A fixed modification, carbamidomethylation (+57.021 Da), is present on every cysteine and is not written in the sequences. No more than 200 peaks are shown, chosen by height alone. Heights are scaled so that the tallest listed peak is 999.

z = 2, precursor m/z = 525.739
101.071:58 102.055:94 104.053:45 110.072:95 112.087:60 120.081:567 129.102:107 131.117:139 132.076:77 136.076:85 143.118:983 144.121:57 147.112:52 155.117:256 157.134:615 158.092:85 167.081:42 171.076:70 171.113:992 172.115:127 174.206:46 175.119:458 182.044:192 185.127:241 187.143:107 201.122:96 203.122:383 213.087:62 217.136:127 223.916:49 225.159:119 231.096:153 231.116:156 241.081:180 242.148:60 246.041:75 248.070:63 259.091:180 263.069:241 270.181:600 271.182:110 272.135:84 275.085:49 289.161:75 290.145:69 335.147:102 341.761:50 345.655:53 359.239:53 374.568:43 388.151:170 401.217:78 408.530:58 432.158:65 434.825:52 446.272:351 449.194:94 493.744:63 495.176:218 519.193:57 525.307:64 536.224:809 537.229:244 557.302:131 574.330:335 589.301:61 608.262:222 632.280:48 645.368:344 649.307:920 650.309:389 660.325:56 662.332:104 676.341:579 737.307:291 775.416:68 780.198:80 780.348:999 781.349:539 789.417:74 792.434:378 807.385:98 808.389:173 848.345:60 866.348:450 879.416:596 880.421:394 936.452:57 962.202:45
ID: ALEELCCR (very strong)
Molecular formula: C41H71N13O15S2 | Theoretical neutral mass: 1049.4634 Da | Cleavages seen: 6 of 7 | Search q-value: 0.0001 | Protein match: P2X purinoceptor 7 (P2rx7, Q9Z1M0) | Order taken from the database: A1-L2
Fragment ions: 102.055 imm. E, 112.087 imm. R-NH3, 157.134 a2, 158.092 y1-NH3, 175.119 y1, 185.127 b2, 335.147 y2, 495.176 y3, 608.262 y4, 737.307 y5, 848.345 y6-H2O, 866.348 y6
Probable second peptide in the scan: AVVMISCNR, 2+, precursor 525.27. Ions: 171.113 b2, 270.181 b3, 289.161 y2, 449.194 y3, 536.224 y4, 649.307 y5, 780.348 y6, 879.416 y7

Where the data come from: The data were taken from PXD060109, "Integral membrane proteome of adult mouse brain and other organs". Derived from Mus musculus. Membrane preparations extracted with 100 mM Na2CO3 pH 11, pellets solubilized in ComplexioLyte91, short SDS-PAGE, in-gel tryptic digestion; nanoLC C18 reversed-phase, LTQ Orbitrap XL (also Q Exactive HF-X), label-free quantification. Recorded for this sample: genotype: wild type; material: spleen; extract: integral membrane fraction (carbonate-extracted); time: adult. enzyme=trypsin.